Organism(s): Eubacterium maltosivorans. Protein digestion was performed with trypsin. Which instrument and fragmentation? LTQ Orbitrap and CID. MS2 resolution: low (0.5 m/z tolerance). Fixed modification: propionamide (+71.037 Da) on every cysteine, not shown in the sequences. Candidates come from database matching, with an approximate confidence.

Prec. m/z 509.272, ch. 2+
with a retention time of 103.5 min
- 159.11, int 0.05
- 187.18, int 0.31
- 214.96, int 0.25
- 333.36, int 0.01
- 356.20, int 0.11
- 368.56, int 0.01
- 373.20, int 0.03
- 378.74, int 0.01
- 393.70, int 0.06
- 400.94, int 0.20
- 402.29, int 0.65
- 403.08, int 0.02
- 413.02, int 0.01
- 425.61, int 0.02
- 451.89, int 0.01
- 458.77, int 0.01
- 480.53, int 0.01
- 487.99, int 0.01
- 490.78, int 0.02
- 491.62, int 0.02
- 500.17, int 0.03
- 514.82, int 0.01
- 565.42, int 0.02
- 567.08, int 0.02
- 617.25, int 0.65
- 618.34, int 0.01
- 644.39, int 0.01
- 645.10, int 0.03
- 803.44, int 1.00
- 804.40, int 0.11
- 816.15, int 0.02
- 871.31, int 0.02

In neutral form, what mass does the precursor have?
First m/z − 1.00728, then × 2: 1016.529 Da.

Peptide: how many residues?
Peptide length = 8 residues.

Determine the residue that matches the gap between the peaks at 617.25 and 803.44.
Subtraction gives 186.19, which matches the residue mass of tryptophan (W) (186.08).

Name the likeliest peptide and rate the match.
TLWPFPEK, near certain

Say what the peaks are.
617.25 -> y5; 803.44 -> y6; 402.29 -> y6(2+); 214.96 -> b2; 400.94 -> b3; 645.10 -> b5; 356.20 -> y3-NH3; 187.18 -> a2; 500.17 -> parent-H2O(2+); 159.11 -> immonium W; 618.34 -> y5 iso1; 804.40 -> y6 iso1

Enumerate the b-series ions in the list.
b2, b3 and b5.

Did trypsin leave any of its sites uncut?
No site was missed.